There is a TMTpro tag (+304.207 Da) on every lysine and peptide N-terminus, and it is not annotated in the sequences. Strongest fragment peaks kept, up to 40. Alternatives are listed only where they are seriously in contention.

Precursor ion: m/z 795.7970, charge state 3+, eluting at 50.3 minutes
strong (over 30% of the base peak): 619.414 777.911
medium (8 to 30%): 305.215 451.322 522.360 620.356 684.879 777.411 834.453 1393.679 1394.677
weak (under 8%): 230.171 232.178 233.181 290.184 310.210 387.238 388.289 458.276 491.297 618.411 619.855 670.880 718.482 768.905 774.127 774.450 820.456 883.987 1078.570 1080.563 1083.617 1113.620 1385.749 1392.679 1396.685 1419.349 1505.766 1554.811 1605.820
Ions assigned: 451.322 [y1], 522.360 [y2], 619.414 [y3], 310.210 [y3++], 718.482 [y4], 491.297 [b1], 620.356 [b5++], 684.879 [b6++], 1554.811 [b8], 777.911 [b8++], 834.453 [b9++], 883.987 [b10++], 768.905 [b8-H2O++], 305.215 [whole tag]
Sequences that fit:
1. WKNSDEADLVPAK | 99%
Share of listed intensity explained: 73% | Protein match: Chromobox protein homolog 1 (Cbx1, P83917) | Protein's organism: Mus musculus | Observed mass: 2384.369 Da | Order not shown by the fragments: K2-D5, A7-D8

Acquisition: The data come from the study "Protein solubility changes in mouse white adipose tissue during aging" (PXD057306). Taxonomy: Mus musculus. The study examines how protein solubility (the insoluble proteome) changes in mouse white adipose tissue with aging. Soluble and insoluble tissue fractions were labeled with 18-plex TMT, pooled into one mix, and analyzed as a series of basic pH reverse phase fractions. Sample details: run type: fraction series; material: white adipose tissue; fraction: basic pH reverse phase fraction 34. Peptides were generated by digestion with trypsin. Instrument used: Q Exactive HF. Fragmentation used: HCD.